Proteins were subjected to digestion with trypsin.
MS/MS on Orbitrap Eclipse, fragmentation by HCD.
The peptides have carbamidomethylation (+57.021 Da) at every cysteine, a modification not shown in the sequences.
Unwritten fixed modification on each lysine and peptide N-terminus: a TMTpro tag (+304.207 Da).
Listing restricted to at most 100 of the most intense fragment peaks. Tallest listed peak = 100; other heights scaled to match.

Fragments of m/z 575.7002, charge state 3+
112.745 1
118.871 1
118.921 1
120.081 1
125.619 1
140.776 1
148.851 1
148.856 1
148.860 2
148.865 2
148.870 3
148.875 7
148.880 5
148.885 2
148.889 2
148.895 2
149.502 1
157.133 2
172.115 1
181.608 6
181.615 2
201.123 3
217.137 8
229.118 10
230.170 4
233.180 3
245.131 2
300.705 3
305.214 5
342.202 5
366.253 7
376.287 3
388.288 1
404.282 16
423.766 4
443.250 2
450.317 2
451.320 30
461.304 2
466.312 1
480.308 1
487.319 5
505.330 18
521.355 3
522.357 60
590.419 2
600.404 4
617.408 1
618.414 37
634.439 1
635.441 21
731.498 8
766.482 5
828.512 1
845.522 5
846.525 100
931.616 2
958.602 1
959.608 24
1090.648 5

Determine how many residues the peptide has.
Residue count: 10.

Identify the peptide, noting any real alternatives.
1. VTLLDLMIAK: 99%

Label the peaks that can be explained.
b5	846.525
y2	522.357
b3	618.414
y1	451.320
b6	959.608
y3	635.441
b2	505.330
b1	404.282
LD internal	229.118
b4	731.498
LM-CO internal	217.137
b7	1090.648
whole tag	305.214
b2-H2O	487.319
LLD internal	342.202
y4	766.482
b3-H2O	600.404
a1	376.287
LD-CO internal	201.123
TLLD internal	443.250
a3	590.419
a6	931.616
LM internal	245.131
b5-H2O	828.512

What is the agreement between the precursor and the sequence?
Referenced to the computed m/z of 575.6995, the error is +1.2 ppm.

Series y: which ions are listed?
y1, y2, y3 and y4.

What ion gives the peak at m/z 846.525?
m/z 846.525 is due to b5, that is, the first 5 residues (VTLLD), charge 1+.

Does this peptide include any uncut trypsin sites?
Zero missed sites.